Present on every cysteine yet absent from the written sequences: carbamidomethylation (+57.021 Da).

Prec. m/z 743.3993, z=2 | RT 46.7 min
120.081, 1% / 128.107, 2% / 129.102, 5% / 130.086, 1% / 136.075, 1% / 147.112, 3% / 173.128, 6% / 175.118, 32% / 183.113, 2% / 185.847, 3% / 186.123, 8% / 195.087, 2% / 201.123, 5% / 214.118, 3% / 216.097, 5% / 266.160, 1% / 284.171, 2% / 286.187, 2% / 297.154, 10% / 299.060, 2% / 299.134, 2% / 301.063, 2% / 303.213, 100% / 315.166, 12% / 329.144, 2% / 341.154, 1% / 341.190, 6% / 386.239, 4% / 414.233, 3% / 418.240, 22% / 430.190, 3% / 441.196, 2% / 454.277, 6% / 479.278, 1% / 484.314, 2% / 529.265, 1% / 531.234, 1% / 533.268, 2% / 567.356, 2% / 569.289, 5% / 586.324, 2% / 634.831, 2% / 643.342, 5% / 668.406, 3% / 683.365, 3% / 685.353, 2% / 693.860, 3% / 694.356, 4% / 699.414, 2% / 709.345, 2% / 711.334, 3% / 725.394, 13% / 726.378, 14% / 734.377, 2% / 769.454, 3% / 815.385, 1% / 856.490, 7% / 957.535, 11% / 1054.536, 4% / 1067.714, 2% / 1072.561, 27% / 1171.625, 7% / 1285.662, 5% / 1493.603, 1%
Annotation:
mz,ion
147.112,y1 +K
284.171,y2 +H
341.190,y3 +G
454.277,y4 +L
567.356,y5 +I
668.406,y6 +T
769.454,y7 +T
856.490,y8 +S
957.535,y9 +T
479.278,y9^2
1072.561,y10 +D
1171.625,y11 +V
586.324,y11^2
1285.662,y12 +N
643.342,y12^2
693.860,y13^2 +T
201.123,b2 +VT
315.166,b3 +N
414.233,b4 +V
529.265,b5 +D
129.102,y1-H2O
130.086,y1-NH3
266.160,y2-H2O
1054.536,y10-H2O
634.831,y12-NH3^2
685.353,y13-NH3^2
183.113,b2-H2O
297.154,b3-H2O
173.128,a2
386.239,a4
329.144,int. NVD
430.190,int. TNVD
694.356,y13^2 M+1
Shortlist:
* VTNVDTSTTILGHK [firm, 99%]
Mods: none
Molecular formula: C63H108N18O23
Precursor error: +0.4 ppm
Bond coverage: 13 of 13
Specificity: one end was not made by the enzyme
Order not shown by the fragments: none

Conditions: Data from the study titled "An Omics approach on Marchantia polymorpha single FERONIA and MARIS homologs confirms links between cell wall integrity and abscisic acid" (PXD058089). Derived from Marchantia polymorpha. Sample conditions: run type: fraction series; material: thallus with rhizoids; pooled conditions: Tak-1, Tak-2, Mpfer-1, Mpmri-1; extract: strong cation exchange fractionation; fraction: SCX fraction 7. enzyme=trypsin. Acquisition details: instrument Q Exactive Plus, fragmentation HCD.